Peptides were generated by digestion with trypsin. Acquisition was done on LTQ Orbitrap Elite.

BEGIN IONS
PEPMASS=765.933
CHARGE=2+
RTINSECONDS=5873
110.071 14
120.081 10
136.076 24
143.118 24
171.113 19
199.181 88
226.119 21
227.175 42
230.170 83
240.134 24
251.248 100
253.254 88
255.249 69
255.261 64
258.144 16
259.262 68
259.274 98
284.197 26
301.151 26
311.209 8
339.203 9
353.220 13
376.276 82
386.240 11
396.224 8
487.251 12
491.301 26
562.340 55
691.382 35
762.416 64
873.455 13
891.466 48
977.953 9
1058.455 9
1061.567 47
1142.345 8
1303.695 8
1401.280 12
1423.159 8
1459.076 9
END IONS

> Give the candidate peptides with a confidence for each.
IIGSVGIEAEADK[TMT6plex], 0.99

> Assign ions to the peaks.
376.276 (y1), 491.301 (y2), 562.340 (y3), 691.382 (y4), 762.416 (y5), 891.466 (y6), 1061.567 (y8), 227.175 (b2), 284.197 (b3), 873.455 (y6-H2O), 353.220 (b4-H2O), 199.181 (a2), 240.134 (int(IGS-H2O)), 258.144 (int(IGS)), 301.151 (int(GSVG)), 230.170 (cleaved tag)

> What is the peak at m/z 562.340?
At m/z 562.340: y3, corresponding to the last 3 residues (ADK), charge 1+.

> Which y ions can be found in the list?
y1, y2, y3, y4, y5, y6 and y8.

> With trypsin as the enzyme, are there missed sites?
Count: 0.

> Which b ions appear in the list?
b2 and b3.